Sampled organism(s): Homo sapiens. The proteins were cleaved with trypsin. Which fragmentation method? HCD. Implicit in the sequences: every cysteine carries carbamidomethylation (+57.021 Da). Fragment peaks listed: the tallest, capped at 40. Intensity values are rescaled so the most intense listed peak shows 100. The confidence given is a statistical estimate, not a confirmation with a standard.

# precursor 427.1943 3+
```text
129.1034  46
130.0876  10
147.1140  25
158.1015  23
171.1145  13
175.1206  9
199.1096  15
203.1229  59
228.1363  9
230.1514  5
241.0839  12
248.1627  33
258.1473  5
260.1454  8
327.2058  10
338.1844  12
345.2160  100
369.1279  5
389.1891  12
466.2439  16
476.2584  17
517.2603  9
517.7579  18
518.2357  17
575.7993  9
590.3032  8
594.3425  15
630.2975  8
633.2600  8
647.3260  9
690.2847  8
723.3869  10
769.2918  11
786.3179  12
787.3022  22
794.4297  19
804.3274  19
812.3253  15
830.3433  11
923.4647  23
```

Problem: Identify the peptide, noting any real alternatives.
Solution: KMEEN(+0.98)GNMPTK [99%]

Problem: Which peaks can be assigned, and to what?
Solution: {"y1-H2O": 129.10, "y1-NH3": 130.09, "y1": 147.11, "internal PT-CO": 171.11, "internal PT": 199.11, "y2-H2O": 230.15, "y2": 248.16, "b2": 260.15, "y3-H2O": 327.21, "y3": 345.22, "b3": 389.19, "y4": 476.26, "b4": 518.24, "y5": 590.30, "y6-NH3": 630.30, "b5": 633.26, "y6": 647.33, "b6": 690.28, "b7-H2O": 786.32, "b7-NH3": 787.30, "b7": 804.33}

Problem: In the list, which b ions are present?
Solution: b2, b3, b4, b5, b6 and b7.

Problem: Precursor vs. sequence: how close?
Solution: Against the calculated m/z of 427.1934, the error is +2.1 ppm.

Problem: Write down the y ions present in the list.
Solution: y1, y2, y3, y4, y5 and y6.